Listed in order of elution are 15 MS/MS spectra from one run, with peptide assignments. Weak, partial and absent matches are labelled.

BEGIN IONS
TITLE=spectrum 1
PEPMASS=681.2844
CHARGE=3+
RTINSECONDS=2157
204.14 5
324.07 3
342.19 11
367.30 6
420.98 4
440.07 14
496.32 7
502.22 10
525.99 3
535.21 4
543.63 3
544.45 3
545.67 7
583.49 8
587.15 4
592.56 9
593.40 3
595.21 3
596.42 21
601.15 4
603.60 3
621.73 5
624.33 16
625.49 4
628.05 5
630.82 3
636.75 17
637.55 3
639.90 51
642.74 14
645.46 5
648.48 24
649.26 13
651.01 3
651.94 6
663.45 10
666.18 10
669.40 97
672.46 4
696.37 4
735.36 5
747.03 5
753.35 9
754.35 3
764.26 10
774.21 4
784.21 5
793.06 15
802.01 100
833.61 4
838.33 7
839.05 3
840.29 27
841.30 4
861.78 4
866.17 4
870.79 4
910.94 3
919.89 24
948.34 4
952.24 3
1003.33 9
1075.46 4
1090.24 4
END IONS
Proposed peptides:
1. GS(+79.97)SQPNLSTSYSEQEYGK (confidence 75%)
2. GSS(+79.97)QPNLSTSYSEQEYGK (confidence 20%)
Localization is not certain.
Fragment matches under the best match: 802.01 [y14++] | 639.90 [y11++] | 840.29 [y7] | 919.89 [b16++] | 596.42 [y10++ or b12-H3PO4++] | 636.75 [b12-H2O++ or b12-NH3++] | 624.33 [y5] | 793.06 [y14-H2O++] | 440.07 [b4] | 342.19 [b4-H3PO4] | 502.22 [y8++] | 764.26 [b7] | 753.35 [y6 or b8-H3PO4] | 1003.33 [y8] | 545.67 [y9++] | 838.33 [b15++] | 496.32 [y4] | 367.30 [y3] | 735.36 [y6-H2O] | 204.14 [y2] | 948.34 [b17++] | 625.49 [y5 M+1] | 841.30 [y7 M+1] | 870.79 [b16-H3PO4++] | 696.37 [y12++]

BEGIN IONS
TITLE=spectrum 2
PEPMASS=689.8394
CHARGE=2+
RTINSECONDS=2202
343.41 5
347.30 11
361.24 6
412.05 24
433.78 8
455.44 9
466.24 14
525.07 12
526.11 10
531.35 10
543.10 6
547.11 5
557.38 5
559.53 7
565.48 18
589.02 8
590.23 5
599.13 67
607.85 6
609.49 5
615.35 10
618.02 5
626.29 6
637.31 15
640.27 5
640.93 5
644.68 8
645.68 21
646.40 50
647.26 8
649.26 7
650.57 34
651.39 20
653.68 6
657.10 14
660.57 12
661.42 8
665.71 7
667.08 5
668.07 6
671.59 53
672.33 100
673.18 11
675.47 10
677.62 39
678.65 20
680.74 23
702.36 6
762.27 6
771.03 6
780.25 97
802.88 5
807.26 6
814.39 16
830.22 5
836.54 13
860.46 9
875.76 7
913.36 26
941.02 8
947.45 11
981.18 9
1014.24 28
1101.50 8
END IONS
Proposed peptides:
1. LEQDISQVTSATS (confidence 90%)
Fragment matches: 780.25 [y8] | 599.13 [b5] | 1014.24 [b9] | 913.36 [b8] | 680.74 [p-H2O++] | 814.39 [b7] | 466.24 [y5] | 1101.50 [b10] | 762.27 [y8-H2O] | 547.11 [y6-H2O]

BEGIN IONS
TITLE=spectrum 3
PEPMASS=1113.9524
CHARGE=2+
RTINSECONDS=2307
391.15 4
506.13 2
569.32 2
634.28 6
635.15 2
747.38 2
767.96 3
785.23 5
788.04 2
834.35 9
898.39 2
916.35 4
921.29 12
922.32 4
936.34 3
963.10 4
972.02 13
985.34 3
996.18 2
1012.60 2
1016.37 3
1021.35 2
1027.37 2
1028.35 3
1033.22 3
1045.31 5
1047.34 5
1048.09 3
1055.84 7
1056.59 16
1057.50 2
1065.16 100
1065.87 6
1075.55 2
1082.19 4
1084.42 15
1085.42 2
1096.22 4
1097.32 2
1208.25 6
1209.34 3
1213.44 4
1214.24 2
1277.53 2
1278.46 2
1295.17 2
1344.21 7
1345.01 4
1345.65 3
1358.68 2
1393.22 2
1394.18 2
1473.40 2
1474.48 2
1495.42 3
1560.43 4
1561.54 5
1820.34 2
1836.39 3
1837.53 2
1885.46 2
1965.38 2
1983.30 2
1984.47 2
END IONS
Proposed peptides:
1. SVAS(+79.97)NQSEMEYSSLQDM(+15.99)PK (confidence 90%)
2. SVASNQS(+79.97)EMEYSSLQDM(+15.99)PK (confidence 10%)
Localization is not certain.
Fragment matches under the best match: 1065.16 [p-H3PO4++] | 1084.42 [y9] | 972.02 [y17-H3PO4++] | 921.29 [y8] | 834.35 [y7] | 634.28 [y5] | 1208.25 [b11-H3PO4] | 785.23 [b8-H3PO4] | 1045.31 [b10-H3PO4] | 1213.44 [y10] | 916.35 [b9-H3PO4] | 1560.43 [y13] | 922.32 [y8 M+1] | 391.15 [y3] | 985.34 [y16++] | 1495.42 [b14-H3PO4] | 936.34 [y16-H3PO4++] | 1209.34 [b11-H3PO4 M+1] | 1885.46 [b17-H3PO4] | 1085.42 [y9 M+1] | 1473.40 [y12] | 569.32 [b6-H3PO4] | 1214.24 [y10 M+1] | 747.38 [y6] | 1474.48 [y12 M+1] | 506.13 [y4] | 635.15 [y5 M+1]

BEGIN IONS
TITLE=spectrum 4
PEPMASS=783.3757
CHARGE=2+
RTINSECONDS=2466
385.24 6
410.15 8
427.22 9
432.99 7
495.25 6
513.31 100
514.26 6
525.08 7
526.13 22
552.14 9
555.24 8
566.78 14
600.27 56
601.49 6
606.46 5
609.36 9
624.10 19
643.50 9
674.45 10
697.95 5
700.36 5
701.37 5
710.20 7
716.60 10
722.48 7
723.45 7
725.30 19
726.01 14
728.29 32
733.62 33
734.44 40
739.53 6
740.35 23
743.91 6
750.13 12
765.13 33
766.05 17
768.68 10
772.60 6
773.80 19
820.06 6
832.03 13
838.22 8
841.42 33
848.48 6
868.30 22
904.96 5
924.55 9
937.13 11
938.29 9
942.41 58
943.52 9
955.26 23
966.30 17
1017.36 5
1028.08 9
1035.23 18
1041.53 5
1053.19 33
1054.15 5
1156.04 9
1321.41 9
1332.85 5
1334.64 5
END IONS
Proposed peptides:
1. S(+79.97)LEDVTLQSPPTAK (confidence 99%)
Fragment matches: 513.31 [y5] | 942.41 [y9] | 600.27 [y6] | 734.44 [p-H3PO4++] | 841.42 [y8] | 728.29 [y7] | 740.35 [b7-H3PO4] | 526.13 [b5-H3PO4] | 868.30 [b8-H3PO4] | 725.30 [b6] | 624.10 [b5] | 966.30 [b8] | 643.50 [y12++] | 427.22 [b4-H3PO4] | 943.52 [y9 M+1] | 838.22 [b7] | 410.15 [b3] | 710.20 [y7-H2O] | 525.08 [b4] | 514.26 [y5 M+1] | 495.25 [y5-H2O] | 1041.53 [y10]

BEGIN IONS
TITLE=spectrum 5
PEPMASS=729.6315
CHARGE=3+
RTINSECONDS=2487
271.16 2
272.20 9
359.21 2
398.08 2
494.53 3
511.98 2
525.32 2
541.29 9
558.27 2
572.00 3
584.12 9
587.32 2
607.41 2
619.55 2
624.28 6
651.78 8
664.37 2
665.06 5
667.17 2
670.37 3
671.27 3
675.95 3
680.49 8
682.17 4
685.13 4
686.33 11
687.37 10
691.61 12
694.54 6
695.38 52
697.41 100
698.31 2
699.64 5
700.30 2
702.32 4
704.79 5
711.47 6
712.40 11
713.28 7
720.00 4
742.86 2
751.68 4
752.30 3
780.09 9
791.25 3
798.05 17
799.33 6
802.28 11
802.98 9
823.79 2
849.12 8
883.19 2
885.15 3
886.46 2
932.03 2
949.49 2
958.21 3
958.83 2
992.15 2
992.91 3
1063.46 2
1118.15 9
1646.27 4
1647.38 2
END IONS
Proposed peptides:
1. SSS(+79.97)EITLSEC(+57.02)DVEEPGDPR (confidence 45%)
2. SS(+79.97)SEITLSEC(+57.02)DVEEPGDPR (confidence 35%)
3. S(+79.97)SSEITLSEC(+57.02)DVEEPGDPR (confidence 15%)
Localization is not certain.
Fragment matches under the best match: 697.41 [p-H3PO4+++] | 695.38 [y12++] | 802.28 [y14++] | 541.29 [y5] | 584.12 [b5] | 272.20 [y2] | 651.78 [y11++] | 799.33 [y7] | 685.13 [b6] | 752.30 [y13++] | 670.37 [y6] | 949.49 [b17-H2O++] | 700.30 [b7-H3PO4] | 271.16 [y5++] | 667.17 [b6-H2O] | 587.32 [b6-H3PO4]

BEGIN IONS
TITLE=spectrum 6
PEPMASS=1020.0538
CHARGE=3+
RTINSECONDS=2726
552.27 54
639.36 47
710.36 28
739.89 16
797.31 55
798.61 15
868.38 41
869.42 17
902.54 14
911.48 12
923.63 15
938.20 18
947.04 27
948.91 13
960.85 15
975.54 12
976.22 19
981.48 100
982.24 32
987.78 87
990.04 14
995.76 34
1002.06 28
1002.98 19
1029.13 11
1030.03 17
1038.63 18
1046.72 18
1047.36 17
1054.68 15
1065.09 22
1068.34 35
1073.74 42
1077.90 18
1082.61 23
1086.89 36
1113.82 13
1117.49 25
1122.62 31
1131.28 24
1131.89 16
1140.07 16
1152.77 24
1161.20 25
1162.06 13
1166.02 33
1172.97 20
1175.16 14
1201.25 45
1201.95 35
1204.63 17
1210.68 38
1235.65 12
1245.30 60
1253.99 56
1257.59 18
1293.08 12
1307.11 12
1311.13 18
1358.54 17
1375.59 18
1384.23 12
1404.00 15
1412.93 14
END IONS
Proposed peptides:
1. DSQDTS(+79.97)AEQS(+79.97)DHDDEVASLASASGGFGSK (confidence 30%)
2. DS(+79.97)QDTSAEQS(+79.97)DHDDEVASLASASGGFGSK (confidence 25%)
3. DSQDT(+79.97)SAEQS(+79.97)DHDDEVASLASASGGFGSK (confidence 15%)
4. DS(+79.97)QDTS(+79.97)AEQSDHDDEVASLASASGGFGSK (confidence 10%)
Localization is not certain.
Fragment matches under the best match: 981.48 [y11] | 987.78 [p-H3PO4+++] | 1253.99 [b23++] | 797.31 [y9] | 552.27 [y6] | 639.36 [y7] | 868.38 [y10] | 1210.68 [b22++] | 1086.89 [b19-H2O++] | 1068.34 [y12] | 995.76 [b17++] | 1166.02 [b21-H2O++] | 710.36 [y8] | 1131.28 [b20++] | 1082.61 [b20-H3PO4++] | 1172.97 [y23++] | 1375.59 [b26-H2O++] | 1311.13 [b25++] | 869.42 [y10 M+1] | 739.89 [b13-H3PO4++] | 1404.00 [b27-H2O++] | 1412.93 [b27++] | 1175.16 [b21++] | 1307.11 [y25++] | 911.48 [b16-H3PO4++]

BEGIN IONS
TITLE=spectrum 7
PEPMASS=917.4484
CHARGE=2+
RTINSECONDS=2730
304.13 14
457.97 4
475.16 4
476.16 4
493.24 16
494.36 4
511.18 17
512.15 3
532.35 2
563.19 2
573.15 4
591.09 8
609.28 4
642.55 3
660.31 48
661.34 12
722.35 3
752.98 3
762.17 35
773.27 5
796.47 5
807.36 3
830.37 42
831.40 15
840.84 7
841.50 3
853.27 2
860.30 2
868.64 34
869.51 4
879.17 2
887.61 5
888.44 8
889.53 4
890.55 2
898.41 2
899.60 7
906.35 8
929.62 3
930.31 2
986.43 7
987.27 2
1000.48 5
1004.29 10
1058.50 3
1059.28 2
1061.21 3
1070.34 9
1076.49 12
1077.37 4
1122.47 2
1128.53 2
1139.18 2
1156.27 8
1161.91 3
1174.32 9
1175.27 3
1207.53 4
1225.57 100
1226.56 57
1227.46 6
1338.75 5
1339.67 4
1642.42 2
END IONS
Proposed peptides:
1. SGS(+79.97)PSLPQAVGLPSEATR (confidence 80%)
2. S(+79.97)GSPSLPQAVGLPSEATR (confidence 5%)
Localization is not certain.
Fragment matches under the best match: 1225.57 [y12] | 1226.56 [y12 M+1] | 660.31 [y6] | 830.37 [y8] | 762.17 [y15++] | 868.64 [p-H3PO4++] | 511.18 [b6-H3PO4] | 831.40 [y8 M+1] | 1076.49 [b12-H3PO4] | 661.34 [y6 M+1] | 1004.29 [b10] | 1174.32 [b12] | 906.35 [b10-H3PO4] | 591.09 [b6-H2O] | 986.43 [b10-H2O] | 796.47 [y16-H3PO4++] | 1000.48 [y10] | 1338.75 [y13] | 773.27 [y7] | 476.16 [y4] | 609.28 [b6] | 1339.67 [y13 M+1] | 1207.53 [y12-H2O] | 1077.37 [b12-H3PO4 M+1] | 807.36 [b9-H3PO4] | 1175.27 [b12 M+1] | 512.15 [b6-H3PO4 M+1] | 563.19 [y5] | 1128.53 [y11]

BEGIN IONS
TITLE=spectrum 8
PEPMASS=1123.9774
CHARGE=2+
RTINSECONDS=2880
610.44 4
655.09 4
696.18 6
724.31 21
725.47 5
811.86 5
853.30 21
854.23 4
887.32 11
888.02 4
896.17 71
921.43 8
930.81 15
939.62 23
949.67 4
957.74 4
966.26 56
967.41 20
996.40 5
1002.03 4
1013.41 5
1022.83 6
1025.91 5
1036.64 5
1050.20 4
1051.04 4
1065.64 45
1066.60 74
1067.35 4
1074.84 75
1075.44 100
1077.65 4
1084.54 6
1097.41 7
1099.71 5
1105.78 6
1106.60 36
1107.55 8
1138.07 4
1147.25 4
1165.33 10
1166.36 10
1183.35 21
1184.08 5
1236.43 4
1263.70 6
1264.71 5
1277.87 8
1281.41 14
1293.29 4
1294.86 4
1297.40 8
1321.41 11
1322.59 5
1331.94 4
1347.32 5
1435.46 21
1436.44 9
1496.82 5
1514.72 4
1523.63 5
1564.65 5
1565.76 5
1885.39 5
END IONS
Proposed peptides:
1. SDSS(+79.97)PEENGQAVLENTFSQK (confidence 45%)
2. S(+79.97)DSSPEENGQAVLENTFSQK (confidence 30%)
3. SDS(+79.97)SPEENGQAVLENTFSQK (confidence 20%)
Localization is not certain.
Fragment matches under the best match: 1075.44 [p-H3PO4++] | 896.17 [y16++] | 966.26 [y8] | 1065.64 [y9] | 853.30 [y7] | 724.31 [y6] | 1183.35 [b12-H3PO4] | 1435.46 [y13] | 967.41 [y8 M+1] | 930.81 [y17-H3PO4++] | 1281.41 [b12] | 887.32 [y16-H2O++ or y16-NH3++] | 1321.41 [y12] | 1165.33 [b11-NH3] | 1436.44 [y13 M+1] | 1084.54 [b11-H3PO4] | 1022.83 [y18++] | 1564.65 [y14] | 1565.76 [y14 M+1] | 1013.41 [b10-H3PO4] | 1523.63 [b14] | 725.47 [y6 M+1] | 1322.59 [y12 M+1] | 854.23 [y7 M+1] | 655.09 [a6]

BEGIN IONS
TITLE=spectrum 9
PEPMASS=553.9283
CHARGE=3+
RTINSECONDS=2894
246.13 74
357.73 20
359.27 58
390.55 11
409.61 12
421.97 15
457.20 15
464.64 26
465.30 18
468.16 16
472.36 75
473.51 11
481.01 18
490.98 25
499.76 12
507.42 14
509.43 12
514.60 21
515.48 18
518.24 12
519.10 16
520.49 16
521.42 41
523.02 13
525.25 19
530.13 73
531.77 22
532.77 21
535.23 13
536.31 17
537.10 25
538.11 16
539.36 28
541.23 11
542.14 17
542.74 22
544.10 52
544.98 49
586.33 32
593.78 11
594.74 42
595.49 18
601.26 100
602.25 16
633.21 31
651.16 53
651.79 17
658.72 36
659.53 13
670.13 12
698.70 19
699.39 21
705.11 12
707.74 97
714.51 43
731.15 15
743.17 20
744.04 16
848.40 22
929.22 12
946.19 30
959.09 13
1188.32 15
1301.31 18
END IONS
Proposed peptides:
1. SYS(+79.97)AGNASQLELLAR (confidence 55%)
2. S(+79.97)YSAGNASQLELLAR (confidence 40%)
Localization is not certain.
Fragment matches under the best match: 601.26 [y5] | 707.74 [b13++] | 472.36 [y4] | 246.13 [y2] | 530.13 [b10++] | 359.27 [y3] | 651.16 [b12++] | 714.51 [y6] | 594.74 [b11++] | 521.42 [p-H3PO4+++] | 658.72 [b13-H3PO4++] | 586.33 [y11++] | 633.21 [b7-H3PO4] | 946.19 [b9] | 465.30 [y8++] | 731.15 [b7] | 421.97 [y7++] | 1188.32 [b11] | 409.61 [b8++] | 473.51 [y4 M+1]

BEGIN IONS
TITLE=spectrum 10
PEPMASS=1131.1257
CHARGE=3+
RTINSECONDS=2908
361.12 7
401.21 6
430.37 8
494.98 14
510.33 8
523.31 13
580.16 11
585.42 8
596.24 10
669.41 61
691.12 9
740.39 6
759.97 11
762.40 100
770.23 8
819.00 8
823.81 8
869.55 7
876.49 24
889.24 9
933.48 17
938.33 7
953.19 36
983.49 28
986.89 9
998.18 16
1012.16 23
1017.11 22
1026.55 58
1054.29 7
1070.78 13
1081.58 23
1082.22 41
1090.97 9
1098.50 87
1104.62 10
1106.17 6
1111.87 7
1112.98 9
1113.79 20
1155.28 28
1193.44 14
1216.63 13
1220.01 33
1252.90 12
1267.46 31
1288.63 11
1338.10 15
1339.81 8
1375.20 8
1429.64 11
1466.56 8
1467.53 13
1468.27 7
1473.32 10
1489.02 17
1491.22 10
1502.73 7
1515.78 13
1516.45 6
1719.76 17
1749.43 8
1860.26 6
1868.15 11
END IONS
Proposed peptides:
1. (+42.01)-SDLGS(+79.97)EELEEEGENDLGEYEGERNEVGER (confidence 70%)
2. (+42.01)-S(+79.97)DLGSEELEEEGENDLGEYEGERNEVGER (confidence 30%)
Localization is not certain.
Fragment matches under the best match: 762.40 [y13++] | 1098.50 [p-H3PO4+++] | 669.41 [y11++] | 1026.55 [y18++] | 1082.22 [b9] | 953.19 [b8] | 1220.01 [y21++] | 1267.46 [b22++ or y22-H2O++] | 1155.28 [y20++] | 876.49 [y15++] | 1012.16 [y26+++] | 1489.02 [y25++] | 933.48 [y16++] | 998.18 [y17++] | 1193.44 [b21-H2O++ or b10-H2O] | 494.98 [y8++] | 523.31 [y9++] | 1515.78 [b26++] | 1467.53 [b26-H3PO4++] | 1090.97 [y19++] | 819.00 [y14++] | 1466.56 [y12 or b25++] | 430.37 [y7++] | 1054.29 [a9] | 361.12 [y3]

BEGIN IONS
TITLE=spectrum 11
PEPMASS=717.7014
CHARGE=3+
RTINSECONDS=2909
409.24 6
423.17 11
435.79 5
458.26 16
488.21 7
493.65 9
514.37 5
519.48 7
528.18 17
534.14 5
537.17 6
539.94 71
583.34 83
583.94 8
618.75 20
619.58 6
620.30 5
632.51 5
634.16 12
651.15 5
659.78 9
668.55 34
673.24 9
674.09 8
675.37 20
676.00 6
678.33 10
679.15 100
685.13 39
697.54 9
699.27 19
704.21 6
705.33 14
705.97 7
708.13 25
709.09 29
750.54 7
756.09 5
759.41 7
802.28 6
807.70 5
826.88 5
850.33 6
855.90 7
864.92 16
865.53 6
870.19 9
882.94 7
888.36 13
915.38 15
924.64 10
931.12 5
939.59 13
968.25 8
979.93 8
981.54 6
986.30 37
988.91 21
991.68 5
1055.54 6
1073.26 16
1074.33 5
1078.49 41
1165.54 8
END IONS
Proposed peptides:
1. SS(+79.97)PAPNPALASPGPAQLQLVR (confidence 85%)
2. S(+79.97)SPAPNPALASPGPAQLQLVR (confidence 5%)
Localization is not certain.
Fragment matches under the best match: 583.34 [y11++] | 539.94 [y10++] | 1078.49 [y10] | 685.13 [p-H3PO4+++] | 986.30 [b10] | 988.91 [b20++] | 675.37 [y13++] | 618.75 [y12++] | 528.18 [b11-H2O++] | 458.26 [b9++] | 864.92 [y17++] | 1073.26 [b11] | 915.38 [b9] | 939.59 [b19++] | 888.36 [b10-H3PO4] | 634.16 [b6] | 423.17 [b4] | 924.64 [y8] | 493.65 [b10++] | 1165.54 [y11] | 759.41 [y15++] | 882.94 [b18++] | 488.21 [b11-H3PO4++] | 802.28 [b8] | 981.54 [y9] | 704.21 [b8-H3PO4] | 1074.33 [b11 M+1]

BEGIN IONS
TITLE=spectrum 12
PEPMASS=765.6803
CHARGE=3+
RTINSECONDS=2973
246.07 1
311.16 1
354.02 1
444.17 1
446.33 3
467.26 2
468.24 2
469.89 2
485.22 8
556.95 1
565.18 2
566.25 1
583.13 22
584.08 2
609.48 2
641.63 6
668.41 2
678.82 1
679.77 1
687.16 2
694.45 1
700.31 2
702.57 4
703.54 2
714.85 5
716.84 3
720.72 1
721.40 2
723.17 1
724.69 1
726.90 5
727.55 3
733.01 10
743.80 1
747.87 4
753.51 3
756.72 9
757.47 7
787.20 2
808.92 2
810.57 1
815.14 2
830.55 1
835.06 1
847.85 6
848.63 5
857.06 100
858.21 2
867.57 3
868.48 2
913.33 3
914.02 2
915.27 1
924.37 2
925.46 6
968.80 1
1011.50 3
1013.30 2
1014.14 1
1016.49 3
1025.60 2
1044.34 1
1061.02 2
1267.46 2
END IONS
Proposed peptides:
1. SS(+79.97)SQIPEGFGLTSGGSNYSLAR (confidence 45%)
2. SSS(+79.97)QIPEGFGLTSGGSNYSLAR (confidence 40%)
3. S(+79.97)SSQIPEGFGLTSGGSNYSLAR (confidence 15%)
Localization is not certain.
Fragment matches under the best match: 857.06 [y17++] | 583.13 [b5] | 733.01 [p-H3PO4+++] | 485.22 [b5-H3PO4] | 925.46 [b18++] | 714.85 [b14++] | 1016.49 [b20-H2O++] | 1011.50 [y10] | 446.33 [y4] | 867.57 [y8] | 924.37 [y9] | 565.18 [b5-H2O] | 609.48 [y5] | 584.08 [b5 M+1] | 868.48 [y8 M+1] | 566.25 [b5-H2O M+1]

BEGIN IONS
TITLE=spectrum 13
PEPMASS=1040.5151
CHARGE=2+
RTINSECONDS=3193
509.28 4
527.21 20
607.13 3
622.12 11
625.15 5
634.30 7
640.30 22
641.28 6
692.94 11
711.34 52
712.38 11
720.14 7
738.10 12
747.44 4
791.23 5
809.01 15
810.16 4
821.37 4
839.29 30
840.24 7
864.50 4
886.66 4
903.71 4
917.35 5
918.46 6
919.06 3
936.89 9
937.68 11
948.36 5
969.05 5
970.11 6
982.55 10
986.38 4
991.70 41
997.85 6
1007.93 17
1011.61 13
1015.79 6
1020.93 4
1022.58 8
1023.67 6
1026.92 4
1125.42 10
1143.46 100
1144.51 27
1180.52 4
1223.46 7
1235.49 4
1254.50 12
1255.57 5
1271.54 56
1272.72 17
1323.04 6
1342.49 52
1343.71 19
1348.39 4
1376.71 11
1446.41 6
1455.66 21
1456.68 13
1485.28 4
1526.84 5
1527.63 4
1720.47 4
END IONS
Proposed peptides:
1. S(+79.97)VSEAALAQPEGLLGTDTLK (confidence 50%)
2. SVS(+79.97)EAALAQPEGLLGTDTLK (confidence 40%)
Localization is not certain.
Fragment matches under the best match: 1143.46 [y11] | 1271.54 [y12] | 1342.49 [y13] | 711.34 [b8-H3PO4] | 991.70 [p-H3PO4++] | 839.29 [b9-H3PO4] | 1144.51 [y11 M+1] | 640.30 [b7-H3PO4] | 1455.66 [y14] | 527.21 [b6-H3PO4] | 1272.72 [y12 M+1] | 809.01 [b8] | 1456.68 [y14 M+1] | 738.10 [b7] | 1254.50 [y12-NH3] | 712.38 [b8-H3PO4 M+1] | 1125.42 [y11-H2O] | 634.30 [y6] | 840.24 [b9-H3PO4 M+1] | 720.14 [b7-H2O] | 1446.41 [b14] | 641.28 [b7-H3PO4 M+1] | 917.35 [y9] | 1526.84 [y15] | 791.23 [b8-H2O] | 625.15 [b6] | 1255.57 [y12-NH3 M+1] | 1235.49 [b13-H3PO4] | 810.16 [b8 M+1] | 747.44 [y7] | 1348.39 [b14-H3PO4] | 607.13 [b6-H2O]

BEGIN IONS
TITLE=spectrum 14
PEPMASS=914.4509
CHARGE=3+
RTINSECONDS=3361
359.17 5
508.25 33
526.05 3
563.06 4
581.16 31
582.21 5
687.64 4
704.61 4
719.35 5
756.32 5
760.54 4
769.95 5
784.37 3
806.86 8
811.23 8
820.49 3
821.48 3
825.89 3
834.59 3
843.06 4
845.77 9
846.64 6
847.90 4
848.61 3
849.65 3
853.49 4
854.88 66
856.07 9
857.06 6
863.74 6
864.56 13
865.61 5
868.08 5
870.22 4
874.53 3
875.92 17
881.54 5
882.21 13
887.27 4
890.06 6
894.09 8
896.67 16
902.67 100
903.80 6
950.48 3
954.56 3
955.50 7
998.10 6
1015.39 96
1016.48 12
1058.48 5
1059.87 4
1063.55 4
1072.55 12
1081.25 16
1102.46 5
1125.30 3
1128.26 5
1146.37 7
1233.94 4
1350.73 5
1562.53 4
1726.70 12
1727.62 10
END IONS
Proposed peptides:
1. TPGVLLPGVGGPSAFGMTSPPPPTS(+79.97)PSR (confidence 80%)
Fragment matches: 1015.39 [y9] | 854.88 [b19-H2O++] | 508.25 [y9++] | 581.16 [b6] | 1081.25 [y22++] | 882.21 [p-H3PO4+++] | 1016.48 [y9 M+1] | 1726.70 [b19] | 1727.62 [b19 M+1] | 811.23 [b18-H2O++] | 863.74 [b19++] | 756.32 [y15-H3PO4++] | 359.17 [y3] | 1102.46 [y10] | 1350.73 [b15] | 582.21 [b6 M+1] | 526.05 [y4]

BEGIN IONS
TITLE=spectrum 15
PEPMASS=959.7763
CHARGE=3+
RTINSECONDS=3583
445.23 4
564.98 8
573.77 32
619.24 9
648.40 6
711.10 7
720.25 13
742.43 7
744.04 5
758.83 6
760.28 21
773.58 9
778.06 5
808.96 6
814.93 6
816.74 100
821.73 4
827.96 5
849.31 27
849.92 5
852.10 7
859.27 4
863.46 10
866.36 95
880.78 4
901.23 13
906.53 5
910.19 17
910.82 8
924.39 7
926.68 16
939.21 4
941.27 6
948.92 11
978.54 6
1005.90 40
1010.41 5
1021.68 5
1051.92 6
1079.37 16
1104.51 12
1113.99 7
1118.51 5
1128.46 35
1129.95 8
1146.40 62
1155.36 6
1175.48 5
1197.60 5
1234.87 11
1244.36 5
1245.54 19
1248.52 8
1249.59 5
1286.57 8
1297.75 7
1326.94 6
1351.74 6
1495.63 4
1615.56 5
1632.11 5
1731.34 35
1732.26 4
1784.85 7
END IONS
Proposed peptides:
1. ASS(+79.97)PC(+57.02)QEFEQFQIVPTVETPYLAR (confidence 70%)
2. AS(+79.97)SPC(+57.02)QEFEQFQIVPTVETPYLAR (confidence 20%)
Localization is not certain.
Fragment matches under the best match: 816.74 [b13++] | 866.36 [b14++] | 1146.40 [y10] | 1005.90 [b17-H2O++] | 1128.46 [y10-H2O] | 573.77 [y10++] | 849.31 [y7] | 760.28 [b12++] | 1245.54 [y11] | 926.68 [p-H3PO4+++] | 1079.37 [b18++] | 720.25 [y6] | 619.24 [y5] | 1129.95 [b19++] | 564.98 [b5-H2O] | 711.10 [b6] | 1010.41 [y17-H2O++] | 744.04 [y13++] | 1244.36 [b10]

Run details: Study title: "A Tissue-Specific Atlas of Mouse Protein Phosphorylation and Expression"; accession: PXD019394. Origin (species): Mus musculus. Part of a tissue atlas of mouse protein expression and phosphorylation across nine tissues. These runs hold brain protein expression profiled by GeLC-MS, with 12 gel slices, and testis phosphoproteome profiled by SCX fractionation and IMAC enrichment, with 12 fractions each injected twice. Conditions of this sample: run type: fraction series; material: testis; extract: phosphopeptides, SCX-IMAC enrichment; fraction: 3. The protein sample was treated with trypsin for digestion. The spectra come from LTQ Orbitrap, and fragmentation was by CID. Fragments were measured at unit resolution, so match them within 0.5 m/z.